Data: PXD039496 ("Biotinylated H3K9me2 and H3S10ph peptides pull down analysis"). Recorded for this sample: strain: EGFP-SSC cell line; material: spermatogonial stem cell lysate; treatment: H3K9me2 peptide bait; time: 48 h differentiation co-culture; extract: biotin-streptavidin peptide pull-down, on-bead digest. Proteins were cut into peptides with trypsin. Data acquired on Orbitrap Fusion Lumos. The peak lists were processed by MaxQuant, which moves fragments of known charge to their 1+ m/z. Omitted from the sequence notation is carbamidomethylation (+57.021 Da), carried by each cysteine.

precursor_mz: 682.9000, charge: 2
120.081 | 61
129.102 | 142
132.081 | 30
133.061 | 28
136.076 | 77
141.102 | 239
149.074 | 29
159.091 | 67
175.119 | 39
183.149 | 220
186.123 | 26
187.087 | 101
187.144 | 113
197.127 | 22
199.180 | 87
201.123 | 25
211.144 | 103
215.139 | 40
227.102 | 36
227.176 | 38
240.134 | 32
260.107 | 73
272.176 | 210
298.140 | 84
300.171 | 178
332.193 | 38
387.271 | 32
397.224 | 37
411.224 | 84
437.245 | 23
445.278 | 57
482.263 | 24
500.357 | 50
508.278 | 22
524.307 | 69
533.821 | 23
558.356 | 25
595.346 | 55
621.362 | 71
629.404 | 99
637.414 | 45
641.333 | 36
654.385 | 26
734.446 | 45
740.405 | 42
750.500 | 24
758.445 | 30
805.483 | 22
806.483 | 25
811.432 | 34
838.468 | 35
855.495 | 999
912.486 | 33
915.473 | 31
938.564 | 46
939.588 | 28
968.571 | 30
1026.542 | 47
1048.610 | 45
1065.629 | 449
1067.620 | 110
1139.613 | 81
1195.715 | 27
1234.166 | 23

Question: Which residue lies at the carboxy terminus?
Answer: Lysine, i.e. K.

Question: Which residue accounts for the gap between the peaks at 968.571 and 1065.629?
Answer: They sit 97.058 apart, and that matches proline (P) (residue mass 97.053).

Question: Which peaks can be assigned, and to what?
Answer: y3 = 332.193; y4 = 445.278; y5 = 558.356; y6 = 629.404; y7 = 758.445; y8 = 855.495; y9 = 968.571; y10 = 1065.629; b2 = 300.171; b3 = 397.224; y1-H2O = 129.102; y8-NH3 = 838.468; y10-NH3 = 1048.610; y10-H2O++ = 524.307; a2 = 272.176; int(PL-CO) = 183.149; int(LL-CO) = 199.180; int(PL) = 211.144; int(PE) = 227.102; int(LL) = 227.176; int(PEA) = 298.140; int(LPEA) = 411.224; int(PLPEA) = 508.278; int(PEALLA) = 595.346; int(PLPEAL) = 621.362; imm. W = 159.091

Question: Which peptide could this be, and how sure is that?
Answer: LWPLPEALLANK
Posterior probability: 99%

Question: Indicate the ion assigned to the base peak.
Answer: The m/z 855.495 peak is y8, meaning the last 8 residues (PEALLANK), charge 1+.

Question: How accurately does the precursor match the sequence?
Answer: Theoretical m/z 682.9005; mass error -0.7 ppm.